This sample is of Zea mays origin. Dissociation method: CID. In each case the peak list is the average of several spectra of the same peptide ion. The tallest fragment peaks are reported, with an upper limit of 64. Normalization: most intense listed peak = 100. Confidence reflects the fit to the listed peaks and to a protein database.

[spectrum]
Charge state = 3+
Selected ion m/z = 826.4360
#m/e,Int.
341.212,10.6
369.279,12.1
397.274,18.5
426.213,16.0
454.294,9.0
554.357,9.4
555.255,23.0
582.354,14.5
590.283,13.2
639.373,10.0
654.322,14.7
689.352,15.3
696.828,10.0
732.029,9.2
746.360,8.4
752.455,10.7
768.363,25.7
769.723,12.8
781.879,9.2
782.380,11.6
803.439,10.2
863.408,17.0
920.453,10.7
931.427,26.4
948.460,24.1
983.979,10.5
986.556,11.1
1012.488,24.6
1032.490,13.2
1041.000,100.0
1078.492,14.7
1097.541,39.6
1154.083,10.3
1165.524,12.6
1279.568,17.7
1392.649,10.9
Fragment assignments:
426.213	y4+
555.255	y5+
654.322	y6+
768.363	y7+
931.427	y8+
1078.492	y9+
1165.524	y10+
1279.568	y11+
1392.649	y12+
696.828	y12++
746.360	y13++
781.879	y14++
863.408	y15++
948.460	y17++
983.979	y18++
1012.488	y19++
1041.000	y20++
1097.541	y21++
732.029	y21+++
1154.083	y22++
769.723	y22+++
397.274	b4+
454.294	b5+
582.354	b7+
639.373	b8+
752.455	b9+
986.556	b11+
1032.490	y20-NH3++
369.279	a4+
554.357	a7+
341.212	internal-LLGG
782.380	y14++ isotope
Possible sequences:
* VALLGGAGLYAVLNSFYNVEGGHR (0.99)
Chemical formula: C113H173N31O32; Theoretical neutral mass: 2476.2863 Da; Intensity explained: 92%; Bond coverage: 19 of 23